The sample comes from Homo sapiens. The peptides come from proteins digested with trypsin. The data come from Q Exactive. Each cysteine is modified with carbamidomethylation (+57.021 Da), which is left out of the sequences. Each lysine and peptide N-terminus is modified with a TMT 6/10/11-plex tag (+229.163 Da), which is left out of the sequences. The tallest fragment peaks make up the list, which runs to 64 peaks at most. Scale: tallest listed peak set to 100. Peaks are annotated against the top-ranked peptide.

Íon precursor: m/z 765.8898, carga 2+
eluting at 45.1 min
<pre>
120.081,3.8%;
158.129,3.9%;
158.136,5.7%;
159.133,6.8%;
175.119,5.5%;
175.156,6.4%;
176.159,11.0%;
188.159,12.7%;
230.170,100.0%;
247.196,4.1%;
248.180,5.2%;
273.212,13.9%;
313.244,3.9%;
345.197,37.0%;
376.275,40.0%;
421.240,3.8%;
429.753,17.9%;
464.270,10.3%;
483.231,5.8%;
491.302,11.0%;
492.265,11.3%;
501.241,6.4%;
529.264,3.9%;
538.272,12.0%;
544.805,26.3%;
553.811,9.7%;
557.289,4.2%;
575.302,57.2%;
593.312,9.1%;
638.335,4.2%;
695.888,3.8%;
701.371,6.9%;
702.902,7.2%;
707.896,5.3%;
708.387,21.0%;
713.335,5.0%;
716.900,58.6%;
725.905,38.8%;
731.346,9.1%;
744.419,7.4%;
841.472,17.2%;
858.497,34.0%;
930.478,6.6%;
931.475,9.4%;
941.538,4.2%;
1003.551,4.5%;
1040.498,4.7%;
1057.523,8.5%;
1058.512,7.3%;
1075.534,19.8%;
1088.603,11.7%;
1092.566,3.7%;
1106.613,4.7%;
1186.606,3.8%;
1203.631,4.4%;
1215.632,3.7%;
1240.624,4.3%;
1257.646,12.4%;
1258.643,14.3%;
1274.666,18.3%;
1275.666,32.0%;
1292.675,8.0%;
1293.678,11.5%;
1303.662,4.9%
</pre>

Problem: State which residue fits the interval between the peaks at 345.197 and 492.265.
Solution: The observed gap, 147.068, agrees with the residue mass of phenylalanine (F), 147.068.

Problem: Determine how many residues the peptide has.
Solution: Peptide length = 8 residues.

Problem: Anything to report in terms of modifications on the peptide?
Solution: Yes. What should be reported: phosphorylation on T3.

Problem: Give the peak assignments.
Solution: {"F immonium": 120.081, "whole tag": 230.170, "b1": 345.197, "y1": 376.275, "y5-NH3^2": 421.240, "y5^2": 429.753, "a2": 464.270, "int PNRD": 483.231, "y2": 491.302, "b2": 492.265, "b7-H3PO4^2": 529.264, "y7-H3PO4^2": 544.805, "b3-H3PO4": 575.302, "precursor-H3PO4^2": 716.900, "y4-NH3": 744.419, "y5-NH3": 841.472, "y5": 858.497, "y6-H3PO4": 941.538, "b7-H3PO4": 1057.523, "y7-H3PO4": 1088.603}

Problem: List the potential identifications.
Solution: DFT(ph)PNRDK (prob. 0.99)

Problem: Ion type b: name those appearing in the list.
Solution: b1 and b2.

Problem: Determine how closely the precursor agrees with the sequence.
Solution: +0.4 ppm, based on a calculated m/z of 765.8895.

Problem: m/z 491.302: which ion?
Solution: m/z 491.302 is y2: the last 2 residues (DK), charge 1+.

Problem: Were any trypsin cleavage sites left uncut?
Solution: Total missed: 1 (after R6).